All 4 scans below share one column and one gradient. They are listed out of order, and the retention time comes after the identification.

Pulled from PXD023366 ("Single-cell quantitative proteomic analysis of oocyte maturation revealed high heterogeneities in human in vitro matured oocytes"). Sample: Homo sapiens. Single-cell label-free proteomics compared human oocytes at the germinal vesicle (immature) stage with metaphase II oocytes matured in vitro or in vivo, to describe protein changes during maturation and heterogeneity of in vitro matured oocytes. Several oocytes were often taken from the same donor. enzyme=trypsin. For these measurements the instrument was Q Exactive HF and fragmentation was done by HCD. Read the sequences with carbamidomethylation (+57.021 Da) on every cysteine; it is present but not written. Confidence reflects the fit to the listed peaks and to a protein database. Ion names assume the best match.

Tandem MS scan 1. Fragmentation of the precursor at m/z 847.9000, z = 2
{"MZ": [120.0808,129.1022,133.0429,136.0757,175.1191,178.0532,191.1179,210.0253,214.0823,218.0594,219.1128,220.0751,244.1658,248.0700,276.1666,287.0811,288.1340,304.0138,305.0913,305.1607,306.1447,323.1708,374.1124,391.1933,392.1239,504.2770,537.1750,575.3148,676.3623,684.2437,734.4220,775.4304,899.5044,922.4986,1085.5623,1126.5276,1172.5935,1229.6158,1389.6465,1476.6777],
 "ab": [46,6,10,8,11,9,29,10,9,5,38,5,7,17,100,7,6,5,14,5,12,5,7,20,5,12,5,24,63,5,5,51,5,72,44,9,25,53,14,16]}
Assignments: 175.1191 (y1 +R) | 276.1666 (y2 +T) | 391.1933 (y3 +D) | 504.2770 (y4 +I) | 575.3148 (y5 +A) | 676.3623 (y6 +T) | 775.4304 (y7 +V) | 922.4986 (y8 +F) | 1085.5623 (y9 +Y) | 1172.5935 (y10 +S) | 1229.6158 (y11 +G) | 1389.6465 (y12 +C) | 1476.6777 (y13 +S) | 219.1128 (b2 +FA) | 306.1447 (b3 +S) | 288.1340 (b3-H2O) | 191.1179 (a2) | 218.0594 (internal-CG) | 220.0751 (internal-SC-CO) | 248.0700 (internal-SC) | 287.0811 (internal-SCG-H2O) | 305.0913 (internal-SCG) | 392.1239 (internal-SCGS) | 120.0808 (imm F) | 133.0429 (imm C(cam)) | 136.0757 (imm Y)
Sequence: FASCGSYFVTAIDTR - 99%
tR = 50.7 min

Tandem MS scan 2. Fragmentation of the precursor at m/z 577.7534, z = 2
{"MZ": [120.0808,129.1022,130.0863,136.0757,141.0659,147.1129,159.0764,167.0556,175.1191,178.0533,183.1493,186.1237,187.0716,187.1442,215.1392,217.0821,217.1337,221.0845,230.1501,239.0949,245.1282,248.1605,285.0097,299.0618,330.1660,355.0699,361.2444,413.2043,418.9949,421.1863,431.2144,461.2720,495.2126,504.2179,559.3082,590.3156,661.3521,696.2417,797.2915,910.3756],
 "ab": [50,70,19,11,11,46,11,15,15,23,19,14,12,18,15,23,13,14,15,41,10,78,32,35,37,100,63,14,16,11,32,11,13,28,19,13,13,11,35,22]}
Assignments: 147.1129 (y1 +K) | 421.1863 (y4 +GCG) | 696.2417 (y6 +CD) | 797.2915 (y7 +T) | 910.3756 (y8 +L) | 504.2179 (y9++ +P) | 245.1282 (b2 +FP) | 129.1022 (y1-H2O) | 130.0863 (y1-NH3) | 186.1237 (y2-H2O) | 495.2126 (y9-H2O++) | 217.1337 (a2) | 120.0808 (imm F)
Sequence: FPLTCDGCGK - 99%
tR = 17.2 min

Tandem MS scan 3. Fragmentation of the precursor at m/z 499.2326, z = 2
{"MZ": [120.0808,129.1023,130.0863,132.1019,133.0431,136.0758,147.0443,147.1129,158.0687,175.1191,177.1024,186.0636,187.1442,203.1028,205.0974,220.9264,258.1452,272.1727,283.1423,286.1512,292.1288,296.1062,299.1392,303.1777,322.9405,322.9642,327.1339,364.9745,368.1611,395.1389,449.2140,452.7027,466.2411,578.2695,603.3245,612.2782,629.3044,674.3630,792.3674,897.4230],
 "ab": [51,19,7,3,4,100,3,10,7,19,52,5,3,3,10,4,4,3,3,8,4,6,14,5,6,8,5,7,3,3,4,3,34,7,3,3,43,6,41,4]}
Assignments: 175.1191 (y1 +R) | 303.1777 (y2 +Q) | 466.2411 (y3 +Y) | 629.3044 (y4 +Y) | 792.3674 (y5 +Y) | 205.0974 (b2 +GF) | 368.1611 (b3 +Y) | 286.1512 (y2-NH3) | 449.2140 (y3-NH3) | 612.2782 (y4-NH3) | 177.1024 (a2) | 292.1288 (internal-YQ) | 299.1392 (internal-YY-CO) | 327.1339 (internal-YY) | 120.0808 (imm F) | 136.0758 (imm Y)
Sequence: GFYYYQR picked at isotope +1 - 85%; or CYAFSPPR - 10%
tR = 19.2 min

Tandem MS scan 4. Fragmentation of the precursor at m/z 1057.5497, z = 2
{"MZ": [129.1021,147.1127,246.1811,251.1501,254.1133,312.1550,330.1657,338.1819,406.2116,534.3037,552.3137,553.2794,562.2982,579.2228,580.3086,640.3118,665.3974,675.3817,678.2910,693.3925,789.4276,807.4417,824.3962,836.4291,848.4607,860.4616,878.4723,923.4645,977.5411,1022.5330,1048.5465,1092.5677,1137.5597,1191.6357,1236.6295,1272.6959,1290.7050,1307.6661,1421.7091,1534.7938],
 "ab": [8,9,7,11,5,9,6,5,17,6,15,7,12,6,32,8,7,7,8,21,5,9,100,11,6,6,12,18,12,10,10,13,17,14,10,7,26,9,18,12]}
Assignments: 147.1127 (y1 +K) | 246.1811 (y2 +V) | 406.2116 (y3 +C) | 553.2794 (y4 +F) | 640.3118 (y5 +S) | 824.3962 (y7 +PS) | 923.4645 (y8 +V) | 1022.5330 (y9 +V) | 1137.5597 (y10 +D) | 1236.6295 (y11 +V) | 1307.6661 (y12 +A) | 1421.7091 (y13 +N) | 1534.7938 (y14 +L) | 836.4291 (y15++ +H) | 330.1657 (b3 +EIS) | 580.3086 (b5 +LH) | 693.3925 (b6 +L) | 807.4417 (b7 +N) | 878.4723 (b8 +A) | 977.5411 (b9 +V) | 1092.5677 (b10 +D) | 1191.6357 (b11 +V) | 1290.7050 (b12 +V) | 129.1021 (y1-H2O) | 312.1550 (b3-H2O) | 562.2982 (b5-H2O) | 675.3817 (b6-H2O) | 789.4276 (b7-H2O) | 860.4616 (b8-H2O) | 1272.6959 (b12-H2O) | 552.3137 (a5) | 665.3974 (a6) | 1048.5465 (prec-H2O++) | 251.1501 (internal-LH) | 338.1819 (internal-SLH) | 579.2228 (internal-PSSFC) | 678.2910 (internal-PSSFCV)
Sequence: EISLHLNAVDVVPSSFCVK - 99%
tR = 65.3 min